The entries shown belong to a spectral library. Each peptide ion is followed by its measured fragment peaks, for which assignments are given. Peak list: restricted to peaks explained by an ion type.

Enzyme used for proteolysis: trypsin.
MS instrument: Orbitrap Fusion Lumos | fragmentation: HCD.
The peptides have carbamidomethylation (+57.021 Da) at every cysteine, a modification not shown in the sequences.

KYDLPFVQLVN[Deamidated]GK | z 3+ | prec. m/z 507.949
120.081:100% (imm. F)
129.102:25% (y1-H2O)
136.076:31% (imm. Y)
147.113:26% (y1)
204.135:40% (y2)
319.162:30% (y3)
418.230:30% (y4)
520.281:40% (b4)
531.316:40% (y5)
617.331:14% (b5)
642.348:34% (y6-NH3)
659.375:29% (y6)
736.406:11% (a6)
758.442:22% (y7)
764.399:70% (b6)
863.468:18% (b7)
Assignment confidence: 0.99